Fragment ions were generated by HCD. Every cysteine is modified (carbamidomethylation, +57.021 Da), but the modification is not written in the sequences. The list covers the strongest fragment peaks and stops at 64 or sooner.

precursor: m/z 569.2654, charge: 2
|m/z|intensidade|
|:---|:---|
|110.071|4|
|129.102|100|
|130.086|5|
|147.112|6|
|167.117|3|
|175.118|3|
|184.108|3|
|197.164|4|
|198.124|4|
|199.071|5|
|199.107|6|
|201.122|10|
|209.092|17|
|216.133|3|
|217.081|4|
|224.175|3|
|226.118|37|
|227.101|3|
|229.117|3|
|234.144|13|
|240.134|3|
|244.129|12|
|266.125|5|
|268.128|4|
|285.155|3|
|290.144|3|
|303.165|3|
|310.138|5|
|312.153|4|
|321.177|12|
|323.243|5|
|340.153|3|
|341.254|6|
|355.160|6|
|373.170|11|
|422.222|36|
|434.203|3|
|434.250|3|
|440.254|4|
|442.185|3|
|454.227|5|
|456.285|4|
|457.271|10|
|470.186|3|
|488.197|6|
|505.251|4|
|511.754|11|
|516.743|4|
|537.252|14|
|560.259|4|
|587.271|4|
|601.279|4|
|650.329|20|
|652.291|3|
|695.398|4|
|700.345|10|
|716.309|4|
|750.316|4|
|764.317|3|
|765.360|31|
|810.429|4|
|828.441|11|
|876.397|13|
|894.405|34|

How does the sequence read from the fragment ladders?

Precursor (2+) at m/z 569.2654: neutral mass 1136.516 Da.

From a start of water plus a proton (19.018), the y ions read from the C-terminal end:
y1 147.112: +128.094 = K
y2 234.144: +87.032 = S
y3 321.177: +87.033 = S
y4 422.222: +101.045 = T
y5 537.252: +115.030 = D
y6 650.329: +113.077 = L/I
y7 765.360: +115.031 = D
y8 894.405: +129.045 = E
The gap from the last y ion to the whole peptide (MH+) is 243.12, which corresponds to perhaps D + K, or G + W, or R + S (order unknown)

Reading the b ions from the N-terminus, with a proton (1.007) as the start:
b2 244.129: +243.122 = perhaps D + K, or R + S (order unknown)
b3 373.170: +129.041 = E
b4 488.197: +115.027 = D
b5 601.279: +113.082 = L/I
b6 716.309: +115.030 = D

Combined: [gap 243.122]EDLDTSSK. These steps give only the mass of each gap. Leu and Ile weigh the same, so both are written L.

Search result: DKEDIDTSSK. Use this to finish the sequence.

243.122 = DK (calculated 243.122)
The whole peptide comes to 1136.520 Da, against 1136.516 measured.

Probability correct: 99%
Matched peaks:
y1-H2O 129.10
y1-NH3 130.09
y1 147.11
int DT-H2O 199.07
int DI-CO 201.12
a2 216.13
int DT 217.08
b2-H2O 226.12
b2-NH3 227.10
int DI 229.12
y2 234.14
b2 244.13
y3-H2O 303.17
y3 321.18
b3-H2O 355.16
b3 373.17
y4 422.22
b4-H2O 470.19
b4 488.20
y9 2+ 511.75
y5 537.25
p-H2O 2+ 560.26
b5 601.28
y6 650.33
b6 716.31
y7 765.36
y8-H2O 876.40
y8 894.41